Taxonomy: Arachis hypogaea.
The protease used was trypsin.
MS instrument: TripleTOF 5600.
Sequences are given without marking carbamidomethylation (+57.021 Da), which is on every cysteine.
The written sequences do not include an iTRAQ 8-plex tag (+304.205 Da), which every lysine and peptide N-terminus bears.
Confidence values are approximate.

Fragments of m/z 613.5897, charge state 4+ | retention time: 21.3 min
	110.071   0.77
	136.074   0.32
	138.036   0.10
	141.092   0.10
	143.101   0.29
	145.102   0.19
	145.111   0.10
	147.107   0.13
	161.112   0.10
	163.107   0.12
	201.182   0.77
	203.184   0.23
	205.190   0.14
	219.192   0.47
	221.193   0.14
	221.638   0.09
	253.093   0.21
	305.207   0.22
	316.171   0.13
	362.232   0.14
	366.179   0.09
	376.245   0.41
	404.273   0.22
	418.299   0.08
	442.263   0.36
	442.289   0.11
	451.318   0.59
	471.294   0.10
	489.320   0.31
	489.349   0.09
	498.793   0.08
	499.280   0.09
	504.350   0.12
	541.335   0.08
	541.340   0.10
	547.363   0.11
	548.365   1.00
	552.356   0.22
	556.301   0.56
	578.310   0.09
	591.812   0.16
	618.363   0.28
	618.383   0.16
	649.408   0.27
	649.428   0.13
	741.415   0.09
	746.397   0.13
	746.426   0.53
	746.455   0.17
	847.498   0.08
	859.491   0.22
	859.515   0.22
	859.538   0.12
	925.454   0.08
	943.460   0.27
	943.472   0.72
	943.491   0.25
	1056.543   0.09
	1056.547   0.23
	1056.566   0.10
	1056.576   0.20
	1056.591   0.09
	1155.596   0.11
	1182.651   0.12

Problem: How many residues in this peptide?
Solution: A total of 17 residues.

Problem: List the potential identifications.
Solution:
1. HVAESDIVFVSVNTPTK, very high, 99%

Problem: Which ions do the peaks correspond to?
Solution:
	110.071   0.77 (imm H)
	136.074   0.32 (none)
	138.036   0.10 (none)
	141.092   0.10 (none)
	143.101   0.29 (none)
	145.102   0.19 (none)
	145.111   0.10 (none)
	147.107   0.13 (none)
	161.112   0.10 (none)
	163.107   0.12 (none)
	201.182   0.77 (none)
	203.184   0.23 (none)
	205.190   0.14 (none)
	219.192   0.47 (none)
	221.193   0.14 (none)
	221.638   0.09 (b1^2)
	253.093   0.21 (none)
	305.207   0.22 (none)
	316.171   0.13 (none)
	362.232   0.14 (none)
	366.179   0.09 (none)
	376.245   0.41 (none)
	404.273   0.22 (none)
	418.299   0.08 (none)
	442.263   0.36 (b1)
	442.289   0.11 (none)
	451.318   0.59 (y1)
	471.294   0.10 (none)
	489.320   0.31 (none)
	489.349   0.09 (none)
	498.793   0.08 (none)
	499.280   0.09 (none)
	504.350   0.12 (none)
	541.335   0.08 (none)
	541.340   0.10 (b2)
	547.363   0.11 (none)
	548.365   1.00 (none)
	552.356   0.22 (y2)
	556.301   0.56 (none)
	578.310   0.09 (b8^2)
	591.812   0.16 (none)
	618.363   0.28 (none)
	618.383   0.16 (none)
	649.408   0.27 (none)
	649.428   0.13 (y3)
	741.415   0.09 (b4)
	746.397   0.13 (none)
	746.426   0.53 (y11-NH3^2)
	746.455   0.17 (none)
	847.498   0.08 (y5-NH3)
	859.491   0.22 (none)
	859.515   0.22 (none)
	859.538   0.12 (none)
	925.454   0.08 (b6-H2O)
	943.460   0.27 (none)
	943.472   0.72 (b6)
	943.491   0.25 (none)
	1056.543   0.09 (none)
	1056.547   0.23 (none)
	1056.566   0.10 (b7)
	1056.576   0.20 (none)
	1056.591   0.09 (none)
	1155.596   0.11 (none)
	1182.651   0.12 (none)

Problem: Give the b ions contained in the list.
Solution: b1, b2, b4, b6, b7 and b8.

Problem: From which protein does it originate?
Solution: UDP-glucose 6-dehydrogenase (Ahy_A05g024206, A0A445D5C7), residues 75 to 91.

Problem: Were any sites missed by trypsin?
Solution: Zero.